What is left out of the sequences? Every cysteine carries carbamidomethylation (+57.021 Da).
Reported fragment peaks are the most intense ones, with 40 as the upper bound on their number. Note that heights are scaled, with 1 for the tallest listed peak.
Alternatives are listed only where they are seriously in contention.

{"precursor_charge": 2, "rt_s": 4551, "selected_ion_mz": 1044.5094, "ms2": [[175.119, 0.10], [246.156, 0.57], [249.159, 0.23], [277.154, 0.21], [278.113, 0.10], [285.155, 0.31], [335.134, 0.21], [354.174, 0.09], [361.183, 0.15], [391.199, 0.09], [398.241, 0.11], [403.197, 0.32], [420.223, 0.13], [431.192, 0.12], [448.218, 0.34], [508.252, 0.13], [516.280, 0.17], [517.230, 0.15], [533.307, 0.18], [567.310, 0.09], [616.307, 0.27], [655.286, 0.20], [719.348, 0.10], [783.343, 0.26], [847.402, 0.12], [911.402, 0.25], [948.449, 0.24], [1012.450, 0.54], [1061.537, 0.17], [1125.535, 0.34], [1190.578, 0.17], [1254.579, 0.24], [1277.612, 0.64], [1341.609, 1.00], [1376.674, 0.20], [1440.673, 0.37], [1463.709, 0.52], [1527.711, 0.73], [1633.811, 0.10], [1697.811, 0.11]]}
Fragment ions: {"y11": 1341.609, "y13": 1527.711, "y11-CH4SO": 1277.612, "y2": 246.156, "y8": 1012.450, "y13-CH4SO": 1463.709, "y12": 1440.673, "b4": 448.218, "y9": 1125.535, "internal NGL": 285.155, "y6": 783.343, "y7": 911.402, "y10": 1254.579, "y8-CH4SO": 948.449, "a2": 249.159, "b2": 277.154, "internal YNG": 335.134, "y12-CH4SO": 1376.674, "y5": 655.286, "y10-CH4SO": 1190.578, "y9-CH4SO": 1061.537, "y3": 361.183, "y4": 508.252, "a4": 420.223, "y7-CH4SO": 847.402, "b4-NH3": 431.192, "y15": 1697.811, "y6-CH4SO": 719.348, "internal YN": 278.113, "y1": 175.119, "y15-CH4SO": 1633.811, "b3": 391.199}
ID: IYNGLSVSELTQQM(ox)FDAR, almost certain, 99%
Modifications: oxidation on M14 | Chemical formula: C90H142N24O31S | Calculated mass: 2086.9994 Da | Mass error: +2.3 ppm | Matched intensity: 87% | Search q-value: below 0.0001 | Protein: Tubulin beta chain (100113958, A0A7M7LMH5) | Location: 280-297 | Organism: Nasonia vitripennis | Precursor neutral mass: 2087.004 Da | Order taken from the database: I1-Y2

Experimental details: The specimen is from Nasonia vitripennis. The protein sample was treated with trypsin for digestion. The mass spectrometer was Q Exactive HF.